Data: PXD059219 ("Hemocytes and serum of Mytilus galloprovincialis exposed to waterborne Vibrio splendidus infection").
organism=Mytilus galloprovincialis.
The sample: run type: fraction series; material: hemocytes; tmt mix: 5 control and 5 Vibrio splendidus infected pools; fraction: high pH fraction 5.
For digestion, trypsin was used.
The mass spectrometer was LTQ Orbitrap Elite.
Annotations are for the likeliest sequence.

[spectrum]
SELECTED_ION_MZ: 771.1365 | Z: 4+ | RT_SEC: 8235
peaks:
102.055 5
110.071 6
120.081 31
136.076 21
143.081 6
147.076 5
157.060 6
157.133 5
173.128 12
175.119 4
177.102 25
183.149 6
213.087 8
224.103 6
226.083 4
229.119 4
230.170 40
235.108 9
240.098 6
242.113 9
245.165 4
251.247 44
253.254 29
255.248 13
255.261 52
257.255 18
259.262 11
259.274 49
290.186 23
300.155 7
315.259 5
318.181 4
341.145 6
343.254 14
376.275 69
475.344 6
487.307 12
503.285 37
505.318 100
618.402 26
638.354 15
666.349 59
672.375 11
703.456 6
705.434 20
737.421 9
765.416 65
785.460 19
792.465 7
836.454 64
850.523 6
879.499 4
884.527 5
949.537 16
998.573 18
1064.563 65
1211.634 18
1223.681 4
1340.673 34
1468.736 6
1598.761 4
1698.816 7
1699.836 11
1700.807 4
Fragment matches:
E immonium 102.06
F immonium 120.08
Y immonium 136.08
int AA 143.08
int LD 229.12
cleaved tag 230.17
int ALD 300.16
a(1) 315.26
b(1) 343.25
y(1) 376.28
y(2)-H2O 487.31
b(2) 503.29
y(2) 505.32
y(3) 618.40
a(3) 638.35
b(3) 666.35
y(4) 705.43
a(4) 737.42
b(4) 765.42
y(5) 792.47
b(5) 836.45
y(6) 879.50
b(6) 949.54
b(7) 1064.56
b(8) 1211.63
b(9) 1340.67
b(10) 1468.74
Top hit: [TMT6plex]-LC[Carbamidomethyl]YVALDFEQEM[Oxidation]QTAASSSSLEK[TMT6plex] (0.99)
Modified residues: a TMT 6/10/11-plex tag on the N-terminus, carbamidomethylation on C2, oxidation on M12 and a TMT 6/10/11-plex tag on K23
Protein match: Actin (MGAL_10B092169A, A0A8B6GYR0)
Position in protein: 673-695